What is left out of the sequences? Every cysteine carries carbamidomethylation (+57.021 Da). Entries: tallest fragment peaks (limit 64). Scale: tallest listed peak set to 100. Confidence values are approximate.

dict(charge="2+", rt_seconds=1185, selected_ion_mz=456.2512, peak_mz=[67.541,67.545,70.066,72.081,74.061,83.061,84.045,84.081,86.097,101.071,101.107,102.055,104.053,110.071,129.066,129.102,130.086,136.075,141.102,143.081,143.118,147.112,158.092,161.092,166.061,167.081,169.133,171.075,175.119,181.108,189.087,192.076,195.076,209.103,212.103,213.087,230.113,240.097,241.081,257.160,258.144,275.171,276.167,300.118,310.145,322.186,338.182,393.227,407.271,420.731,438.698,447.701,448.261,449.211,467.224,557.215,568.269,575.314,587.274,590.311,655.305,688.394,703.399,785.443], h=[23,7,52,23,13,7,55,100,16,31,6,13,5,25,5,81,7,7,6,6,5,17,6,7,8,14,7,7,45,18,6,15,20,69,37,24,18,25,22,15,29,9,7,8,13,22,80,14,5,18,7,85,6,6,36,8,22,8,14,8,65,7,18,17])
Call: AHIISDQK
Chance of being right: 0.99
Chemical formula: C39H66N12O13; Calculated mass: 910.4872 Da; Precursor mass error: +0.7 ppm; Protein's organism: Homo sapiens; Precursor neutral mass: 910.488 Da; Order not shown by the fragments: I4-D6
Peak identities:
y1 147.112
y2 275.171
y5 590.311
y6 703.399
y7++ 420.731
b2 209.103
b3 322.186
y1-H2O 129.102
y1-NH3 130.086
y2-H2O 257.160
y2-NH3 258.144
y4-H2O++ 230.113
a2 181.108
Q-NH3 immonium 84.045
K-NH3 immonium 84.081
L/I immonium 86.097
Q immonium 101.071
K immonium 101.107
H immonium 110.071

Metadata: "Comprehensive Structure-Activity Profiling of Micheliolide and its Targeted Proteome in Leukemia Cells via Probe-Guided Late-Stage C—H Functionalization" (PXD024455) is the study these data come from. The sample is from Homo sapiens. Sample conditions: strain: M9-ENL1; material: cell lysate; extract: neutravidin pull-down with biotinylated micheliolide probe. The protease used was trypsin. Note that the data were acquired on Q Exactive Plus with HCD fragmentation.